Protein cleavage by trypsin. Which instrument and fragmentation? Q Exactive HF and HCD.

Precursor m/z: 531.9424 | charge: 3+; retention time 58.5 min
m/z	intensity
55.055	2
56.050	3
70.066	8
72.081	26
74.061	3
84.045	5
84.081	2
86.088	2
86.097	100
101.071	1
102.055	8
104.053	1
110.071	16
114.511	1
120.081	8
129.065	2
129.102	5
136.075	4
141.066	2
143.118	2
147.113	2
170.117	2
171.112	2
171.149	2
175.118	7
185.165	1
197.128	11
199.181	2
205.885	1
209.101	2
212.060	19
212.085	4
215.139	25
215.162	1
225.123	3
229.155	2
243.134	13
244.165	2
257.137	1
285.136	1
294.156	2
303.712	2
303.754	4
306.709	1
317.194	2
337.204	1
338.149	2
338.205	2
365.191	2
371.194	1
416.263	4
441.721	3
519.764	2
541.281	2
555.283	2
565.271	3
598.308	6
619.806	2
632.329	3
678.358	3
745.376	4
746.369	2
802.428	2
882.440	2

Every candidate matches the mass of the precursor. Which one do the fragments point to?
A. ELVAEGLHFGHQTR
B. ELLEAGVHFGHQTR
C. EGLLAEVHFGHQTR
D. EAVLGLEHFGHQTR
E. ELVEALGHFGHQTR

ELLEAGVHFGHQTR, option B.

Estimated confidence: very strong
Peaks accounted for: 72.081 V immonium; 74.061 T immonium; 84.045 E-H2O immonium; 86.097 L/I immonium; 101.071 Q immonium; 102.055 a1; 110.071 H immonium; 120.081 F immonium; 129.065 int. AG; 175.118 y1; 215.139 a2; 225.123 b2-H2O; 243.134 b2; 285.136 int. HF; 294.156 int. GVH; 338.205 b3-H2O; 365.191 int. AGVH; 371.194 int. LEAG; 441.721 y7^2; 519.764 y9^2; 541.281 y4; 555.283 y10^2; 598.308 y5; 619.806 y11^2; 745.376 y6; 882.440 y7